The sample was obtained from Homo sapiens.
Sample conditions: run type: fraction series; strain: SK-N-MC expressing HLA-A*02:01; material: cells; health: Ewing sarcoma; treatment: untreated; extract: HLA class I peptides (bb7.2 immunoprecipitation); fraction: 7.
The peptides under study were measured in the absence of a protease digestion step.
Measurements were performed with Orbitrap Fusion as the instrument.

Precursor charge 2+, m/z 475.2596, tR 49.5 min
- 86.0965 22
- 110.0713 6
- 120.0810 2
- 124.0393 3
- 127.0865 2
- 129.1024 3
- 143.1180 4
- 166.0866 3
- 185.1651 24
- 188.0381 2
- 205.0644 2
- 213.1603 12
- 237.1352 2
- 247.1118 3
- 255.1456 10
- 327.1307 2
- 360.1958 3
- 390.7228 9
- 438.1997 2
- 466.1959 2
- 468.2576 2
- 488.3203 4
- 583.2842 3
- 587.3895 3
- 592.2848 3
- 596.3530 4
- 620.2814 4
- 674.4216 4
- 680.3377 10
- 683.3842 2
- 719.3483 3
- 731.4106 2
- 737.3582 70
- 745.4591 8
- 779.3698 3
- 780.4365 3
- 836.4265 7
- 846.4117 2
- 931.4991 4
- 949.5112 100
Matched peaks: 949.5112 = parent; 737.3582 = y7; 185.1651 = a2; 86.0965 = L/I immonium; 213.1603 = b2; 255.1456 = y2; 680.3377 = y6; 836.4265 = y8; 110.0713 = H immonium; 583.2842 = y5; 719.3483 = y7-H2O; 327.1307 = int(PDN); 237.1352 = y2-H2O; 468.2576 = y4
Sequences that fit: {"LVGPDNVHV": "very high"}
Modifications: none | Formula: C42H68N12O13 | Calculated monoisotopic mass: 948.5029 Da | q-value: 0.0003 | Stretches of unproven order: N6-V7, H8-V9